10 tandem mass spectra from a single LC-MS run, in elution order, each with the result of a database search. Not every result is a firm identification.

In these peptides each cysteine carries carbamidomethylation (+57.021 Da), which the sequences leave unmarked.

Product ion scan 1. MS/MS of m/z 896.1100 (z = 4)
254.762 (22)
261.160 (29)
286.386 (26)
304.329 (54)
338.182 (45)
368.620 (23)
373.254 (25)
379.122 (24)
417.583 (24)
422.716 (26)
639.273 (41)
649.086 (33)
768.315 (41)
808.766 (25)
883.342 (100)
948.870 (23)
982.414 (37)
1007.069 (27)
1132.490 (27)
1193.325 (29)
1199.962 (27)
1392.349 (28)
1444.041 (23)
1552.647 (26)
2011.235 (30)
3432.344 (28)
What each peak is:
y2 338.182
y5 639.273
y6 768.315
y7 883.342
y8 982.414
Assignment: LCENRDECASNTHSCDTSISTCVDEEGDYR at M+1
Probability correct: 55%
Alternatives: none

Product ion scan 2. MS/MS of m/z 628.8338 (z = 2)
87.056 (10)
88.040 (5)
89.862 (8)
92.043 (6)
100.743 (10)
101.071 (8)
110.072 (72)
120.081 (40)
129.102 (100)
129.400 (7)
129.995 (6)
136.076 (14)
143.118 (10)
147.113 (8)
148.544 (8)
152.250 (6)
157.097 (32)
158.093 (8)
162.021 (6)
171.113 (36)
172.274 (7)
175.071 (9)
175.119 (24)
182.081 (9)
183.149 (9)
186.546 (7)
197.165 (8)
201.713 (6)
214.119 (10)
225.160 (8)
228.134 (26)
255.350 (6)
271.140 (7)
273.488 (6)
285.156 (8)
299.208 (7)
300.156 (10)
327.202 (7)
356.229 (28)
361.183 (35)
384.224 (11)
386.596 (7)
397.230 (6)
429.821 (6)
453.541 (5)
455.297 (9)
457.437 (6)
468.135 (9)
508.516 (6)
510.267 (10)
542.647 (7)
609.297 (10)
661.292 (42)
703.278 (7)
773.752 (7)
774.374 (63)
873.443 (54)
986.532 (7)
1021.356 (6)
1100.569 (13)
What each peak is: none
Assignment: unassigned

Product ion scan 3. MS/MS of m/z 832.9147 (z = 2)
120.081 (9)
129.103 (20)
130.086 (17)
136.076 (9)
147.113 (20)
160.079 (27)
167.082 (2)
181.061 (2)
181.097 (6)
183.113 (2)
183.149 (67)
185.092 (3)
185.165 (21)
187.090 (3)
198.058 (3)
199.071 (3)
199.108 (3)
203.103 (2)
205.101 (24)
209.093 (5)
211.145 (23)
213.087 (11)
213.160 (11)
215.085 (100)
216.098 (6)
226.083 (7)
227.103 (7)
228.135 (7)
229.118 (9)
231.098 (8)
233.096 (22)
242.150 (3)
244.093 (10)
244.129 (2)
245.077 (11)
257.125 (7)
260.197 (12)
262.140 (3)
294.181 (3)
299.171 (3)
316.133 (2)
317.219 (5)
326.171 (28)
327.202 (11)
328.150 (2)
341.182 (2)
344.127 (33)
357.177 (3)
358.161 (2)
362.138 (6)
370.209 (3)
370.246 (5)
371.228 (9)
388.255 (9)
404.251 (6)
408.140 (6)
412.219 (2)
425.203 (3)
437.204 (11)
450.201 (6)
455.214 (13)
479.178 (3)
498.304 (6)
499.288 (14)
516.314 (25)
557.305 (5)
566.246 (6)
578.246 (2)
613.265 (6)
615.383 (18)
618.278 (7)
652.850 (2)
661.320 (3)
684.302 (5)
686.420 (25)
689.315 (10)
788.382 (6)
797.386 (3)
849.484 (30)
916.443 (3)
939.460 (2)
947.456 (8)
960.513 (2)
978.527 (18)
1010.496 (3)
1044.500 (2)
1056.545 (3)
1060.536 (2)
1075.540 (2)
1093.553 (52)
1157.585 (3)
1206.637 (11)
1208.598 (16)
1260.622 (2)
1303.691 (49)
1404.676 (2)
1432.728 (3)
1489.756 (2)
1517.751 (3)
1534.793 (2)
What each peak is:
y1 147.113
y2 260.197
y3 388.255
y4 516.314
y5 615.383
y6 686.420
y7 849.484
y8 978.527
y9 1093.553
y10 1206.637
y11 1303.691
y12 1432.728
b2 233.096
b3 362.138
y1-H2O 129.103
y1-NH3 130.086
y3-H2O 370.246
y3-NH3 371.228
y4-H2O 498.304
y4-NH3 499.288
y8-H2O 960.513
y9-H2O 1075.540
b2-H2O 215.085
b3-H2O 344.127
a2 205.101
int(PI-CO) 183.149
int(EP-CO) 199.108
int(TE-CO) 203.103
int(EP-H2O) 209.093
int(PI) 211.145
int(TE-H2O) 213.087
int(EP) 227.103
int(VQ) 228.135
int(ID) 229.118
int(TE) 231.098
int(QL) 242.150
int(DE) 245.077
int(QQ) 257.125
int(AVQ) 299.171
int(PID) 326.171
int(TEP) 328.150
int(IDE) 358.161
int(QQL) 370.209
int(DEY) 408.140
int(EPID) 455.214
int(DEYA) 479.178
int(PIDEY) 618.278
int(PIDEYA) 689.315
Imm-Y 136.076
Assignment: MTEPIDEYAVQQLK
Probability correct: 99%
Alternatives: none
Backbone bonds with an ion: 12 of 13 | Residues whose order the peaks leave open: M1-T2

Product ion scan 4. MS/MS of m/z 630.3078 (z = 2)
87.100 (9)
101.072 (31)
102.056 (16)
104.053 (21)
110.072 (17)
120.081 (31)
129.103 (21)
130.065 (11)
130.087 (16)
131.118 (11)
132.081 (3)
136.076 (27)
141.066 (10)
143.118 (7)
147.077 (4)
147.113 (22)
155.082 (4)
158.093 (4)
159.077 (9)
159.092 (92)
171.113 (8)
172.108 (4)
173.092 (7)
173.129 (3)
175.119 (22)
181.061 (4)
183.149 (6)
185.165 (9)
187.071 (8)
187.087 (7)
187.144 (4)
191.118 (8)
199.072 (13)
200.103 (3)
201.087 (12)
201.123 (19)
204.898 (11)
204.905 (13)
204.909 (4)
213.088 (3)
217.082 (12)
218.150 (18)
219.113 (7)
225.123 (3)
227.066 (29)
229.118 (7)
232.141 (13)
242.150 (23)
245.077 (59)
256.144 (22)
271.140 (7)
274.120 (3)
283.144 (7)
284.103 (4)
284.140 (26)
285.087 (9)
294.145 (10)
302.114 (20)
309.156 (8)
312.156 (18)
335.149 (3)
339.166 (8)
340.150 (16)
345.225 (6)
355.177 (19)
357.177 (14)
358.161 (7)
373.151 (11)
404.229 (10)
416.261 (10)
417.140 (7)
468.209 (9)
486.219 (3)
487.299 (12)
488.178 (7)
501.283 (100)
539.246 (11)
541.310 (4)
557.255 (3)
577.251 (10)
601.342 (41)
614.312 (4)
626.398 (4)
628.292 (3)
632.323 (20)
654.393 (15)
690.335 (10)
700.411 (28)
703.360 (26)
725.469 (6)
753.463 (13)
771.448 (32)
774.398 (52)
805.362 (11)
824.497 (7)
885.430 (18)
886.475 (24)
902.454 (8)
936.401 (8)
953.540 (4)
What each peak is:
y1 147.113
y2 218.150
y3 404.229
y4 501.283
y5 632.323
y6 703.360
y7 774.398
y8 902.454
b2 245.077
b3 358.161
b4 486.219
b5 557.255
b6 628.292
y1-H2O 129.103
y1-NH3 130.087
y2-NH3 201.123
y8-NH3 885.430
b2-H2O 227.066
b3-H2O 340.150
b4-H2O 468.209
b5-H2O 539.246
a1 102.056
a2 217.082
int(QA-CO) 172.108
int(QA) 200.103
int(DL) 229.118
int(LQ) 242.150
int(PW-CO) 256.144
int(QAA) 271.140
int(AAM) 274.120
int(PW) 284.140
int(PWA) 355.177
int(DLQ) 357.177
Imm-Q 101.072
Imm-M 104.053
Imm-W 159.092
Assignment: EDLQAAMPWAK
Probability correct: 75%
Alternatives: none

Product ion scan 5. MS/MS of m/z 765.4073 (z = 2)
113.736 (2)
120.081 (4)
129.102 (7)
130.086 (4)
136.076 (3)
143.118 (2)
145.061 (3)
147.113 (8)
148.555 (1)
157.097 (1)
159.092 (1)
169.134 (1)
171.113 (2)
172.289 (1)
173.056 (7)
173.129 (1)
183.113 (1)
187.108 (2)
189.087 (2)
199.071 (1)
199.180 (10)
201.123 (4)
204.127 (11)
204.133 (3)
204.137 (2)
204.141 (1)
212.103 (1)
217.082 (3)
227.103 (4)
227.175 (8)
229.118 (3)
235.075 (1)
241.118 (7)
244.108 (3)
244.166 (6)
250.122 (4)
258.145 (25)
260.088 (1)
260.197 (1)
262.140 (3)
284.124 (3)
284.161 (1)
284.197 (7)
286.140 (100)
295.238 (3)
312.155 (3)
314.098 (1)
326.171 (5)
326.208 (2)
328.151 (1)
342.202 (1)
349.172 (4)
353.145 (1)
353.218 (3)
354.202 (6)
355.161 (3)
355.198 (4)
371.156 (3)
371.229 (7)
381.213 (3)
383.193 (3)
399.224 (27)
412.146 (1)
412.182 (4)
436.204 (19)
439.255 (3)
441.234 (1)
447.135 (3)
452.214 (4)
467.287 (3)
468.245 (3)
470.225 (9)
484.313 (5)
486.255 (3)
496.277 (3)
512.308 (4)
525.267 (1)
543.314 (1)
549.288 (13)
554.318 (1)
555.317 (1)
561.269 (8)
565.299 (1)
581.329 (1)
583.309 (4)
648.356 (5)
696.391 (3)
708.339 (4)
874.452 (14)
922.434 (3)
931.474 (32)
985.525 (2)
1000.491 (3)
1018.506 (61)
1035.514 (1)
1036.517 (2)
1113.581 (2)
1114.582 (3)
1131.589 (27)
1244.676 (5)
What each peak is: none
Assignment: not identified

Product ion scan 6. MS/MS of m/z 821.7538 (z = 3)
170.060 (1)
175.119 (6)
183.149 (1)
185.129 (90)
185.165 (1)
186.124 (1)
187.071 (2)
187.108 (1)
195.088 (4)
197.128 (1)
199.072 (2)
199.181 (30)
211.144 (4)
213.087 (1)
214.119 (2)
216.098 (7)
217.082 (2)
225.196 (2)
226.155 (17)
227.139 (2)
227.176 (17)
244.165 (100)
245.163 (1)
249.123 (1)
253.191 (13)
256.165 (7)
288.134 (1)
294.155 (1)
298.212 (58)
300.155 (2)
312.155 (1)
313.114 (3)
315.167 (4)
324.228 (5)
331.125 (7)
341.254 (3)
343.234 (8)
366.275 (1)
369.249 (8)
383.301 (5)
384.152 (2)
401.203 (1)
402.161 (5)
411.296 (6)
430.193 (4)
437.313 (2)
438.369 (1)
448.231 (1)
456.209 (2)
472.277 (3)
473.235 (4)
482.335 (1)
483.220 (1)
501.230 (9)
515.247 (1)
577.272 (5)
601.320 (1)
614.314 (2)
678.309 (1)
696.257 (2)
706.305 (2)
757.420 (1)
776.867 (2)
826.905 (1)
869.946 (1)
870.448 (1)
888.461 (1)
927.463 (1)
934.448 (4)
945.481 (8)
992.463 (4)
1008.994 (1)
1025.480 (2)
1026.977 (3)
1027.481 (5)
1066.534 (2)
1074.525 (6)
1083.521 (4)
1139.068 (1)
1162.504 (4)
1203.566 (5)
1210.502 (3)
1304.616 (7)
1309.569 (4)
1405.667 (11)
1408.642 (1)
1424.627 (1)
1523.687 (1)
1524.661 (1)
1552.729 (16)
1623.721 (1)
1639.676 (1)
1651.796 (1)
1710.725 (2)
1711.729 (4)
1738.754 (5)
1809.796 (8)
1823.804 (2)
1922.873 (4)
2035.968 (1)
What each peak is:
y2 244.165
y3 343.234
y4 472.277
y5 601.320
y6 757.420
y7 888.461
y8 945.481
y9 1074.525
y10 1203.566
y11 1304.616
y12 1405.667
y13 1552.729
y13(2+) 776.867
y14 1651.796
y18(2+) 1026.977
y19(2+) 1083.521
b2 185.129
b3 298.212
b4 411.296
b5 482.335
y2-H2O 226.155
y2-NH3 227.139
y7-H2O 870.448
y8-H2O 927.463
a4 383.301
int(NV-CO) 186.124
int(AD) 187.071
int(VP) 197.128
int(DT-H2O) 199.072
int(LL-CO) 199.181
int(NV) 214.119
int(TN) 216.098
int(DT) 217.082
int(LL) 227.176
int(FT) 249.123
int(LAD) 300.155
int(DTN-H2O) 313.114
int(TNV) 315.167
int(DTN) 331.125
int(LADT) 401.203
int(ADTN) 402.161
int(DTNV) 430.193
y18(2+) M+1 1027.481
Assignment: ALLLADTNVFTTEEGMREEVPK
Probability correct: 75%
Alternatives: none

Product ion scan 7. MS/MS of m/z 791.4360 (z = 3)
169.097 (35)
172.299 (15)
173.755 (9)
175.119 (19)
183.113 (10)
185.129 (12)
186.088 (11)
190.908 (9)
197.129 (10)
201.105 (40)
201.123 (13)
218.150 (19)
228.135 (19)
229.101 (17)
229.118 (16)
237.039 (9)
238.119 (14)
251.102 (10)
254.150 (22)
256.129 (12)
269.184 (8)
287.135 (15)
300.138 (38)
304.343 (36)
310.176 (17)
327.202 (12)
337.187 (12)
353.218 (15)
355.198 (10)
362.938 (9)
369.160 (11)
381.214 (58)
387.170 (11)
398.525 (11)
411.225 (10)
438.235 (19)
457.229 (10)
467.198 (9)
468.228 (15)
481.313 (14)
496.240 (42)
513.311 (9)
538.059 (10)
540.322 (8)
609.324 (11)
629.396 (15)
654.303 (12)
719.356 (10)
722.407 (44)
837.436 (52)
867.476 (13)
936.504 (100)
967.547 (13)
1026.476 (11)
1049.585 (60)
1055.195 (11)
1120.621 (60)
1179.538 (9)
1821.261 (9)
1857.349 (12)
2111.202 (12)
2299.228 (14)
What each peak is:
y2 218.150
y3 381.214
y4 496.240
y5 609.324
y6 722.407
y7 837.436
y8 936.504
y9 1049.585
y10 1120.621
b2 229.101
b3 300.138
b4 387.170
b9 867.476
y2-NH3 201.123
b4-H2O 369.160
b5-H2O 468.228
a2 201.105
int(PA) 169.097
int(AL) 185.129
int(GQ) 186.088
int(DL) 229.118
int(PAS-H2O) 238.119
int(PGV) 254.150
int(PAS) 256.129
int(TGQ) 287.135
int(PGVV) 353.218
int(PASV) 355.198
int(DLLN(deam)) 457.229
Assignment: MPASVKPGVVTGQALVDLLN(deam)YAK
Probability correct: 99%
Alternatives: none
Backbone bonds with an ion: 13 of 22 | Residues whose order the peaks leave open: M1-P2, V5-V9, V10-Q13, A22-K23

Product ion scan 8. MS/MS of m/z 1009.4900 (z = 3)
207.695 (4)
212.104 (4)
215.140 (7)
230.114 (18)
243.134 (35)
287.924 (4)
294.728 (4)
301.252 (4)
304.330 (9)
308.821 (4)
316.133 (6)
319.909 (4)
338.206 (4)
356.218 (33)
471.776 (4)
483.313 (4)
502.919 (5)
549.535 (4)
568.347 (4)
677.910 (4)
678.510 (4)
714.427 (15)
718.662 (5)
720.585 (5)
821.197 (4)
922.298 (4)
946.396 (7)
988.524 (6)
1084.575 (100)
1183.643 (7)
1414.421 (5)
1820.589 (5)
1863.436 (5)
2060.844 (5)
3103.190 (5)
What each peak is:
y6 714.427
y10 1084.575
y11 1183.643
b2 243.134
b3 356.218
b3-H2O 338.206
a2 215.140
Assignment: ELLYPGVEDYAMTMTQ(deam)VPSADIQNIAR
Probability correct: 45%
Alternatives: ELLYPGVEDYAMTMTQVPSADIQNIAR at M+1, probability 15%
Either deamidation, or the instrument picked a heavier isotope.

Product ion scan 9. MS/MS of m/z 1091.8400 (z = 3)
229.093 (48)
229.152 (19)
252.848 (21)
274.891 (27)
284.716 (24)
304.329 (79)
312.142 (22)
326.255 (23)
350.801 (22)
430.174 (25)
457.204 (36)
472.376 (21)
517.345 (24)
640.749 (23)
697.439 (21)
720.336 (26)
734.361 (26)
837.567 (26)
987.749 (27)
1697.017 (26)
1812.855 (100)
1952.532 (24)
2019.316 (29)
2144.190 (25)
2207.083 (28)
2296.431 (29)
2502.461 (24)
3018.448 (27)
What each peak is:
y6 734.361
y15 1812.855
b2 229.093
b4 457.204
Assignment: NNLDVFYFSCTVPYNVLFTEDGQMDRK at M+1
Probability correct: 60%
Alternatives: none

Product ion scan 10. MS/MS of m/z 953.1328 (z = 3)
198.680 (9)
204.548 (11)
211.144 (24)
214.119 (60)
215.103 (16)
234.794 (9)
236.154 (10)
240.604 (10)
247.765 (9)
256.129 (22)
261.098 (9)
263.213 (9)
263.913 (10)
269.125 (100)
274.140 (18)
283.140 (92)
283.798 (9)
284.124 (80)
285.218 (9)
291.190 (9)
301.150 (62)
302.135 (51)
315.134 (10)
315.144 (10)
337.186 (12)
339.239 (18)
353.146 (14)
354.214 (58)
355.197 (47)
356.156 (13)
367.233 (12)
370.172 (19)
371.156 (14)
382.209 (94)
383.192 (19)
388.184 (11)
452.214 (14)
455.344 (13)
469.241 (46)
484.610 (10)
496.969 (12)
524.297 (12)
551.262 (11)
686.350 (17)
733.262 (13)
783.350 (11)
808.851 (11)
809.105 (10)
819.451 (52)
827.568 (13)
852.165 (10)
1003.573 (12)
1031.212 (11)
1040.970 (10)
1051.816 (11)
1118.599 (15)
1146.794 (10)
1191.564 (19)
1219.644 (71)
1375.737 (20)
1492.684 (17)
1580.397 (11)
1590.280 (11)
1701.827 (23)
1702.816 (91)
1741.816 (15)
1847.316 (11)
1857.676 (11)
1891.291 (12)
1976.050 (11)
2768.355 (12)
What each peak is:
y7 783.350
y11 1191.564
y13 1492.684
y15 1702.816
b2 214.119
b3 301.150
b3-H2O 283.140
b3-NH3 284.124
b4-H2O 382.209
b4-NH3 383.192
b5-H2O 469.241
int(SVS-H2O) 256.129
int(PGN) 269.125
int(SVS) 274.140
int(SPGN) 356.156
int(NSVS) 388.184
Assignment: VNSVSPGNIWTPLWDSLAHTTGN(deam)FDK
Probability correct: 45%
Alternatives: none

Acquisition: Enzyme used for proteolysis: trypsin. The spectra were recorded on Q Exactive.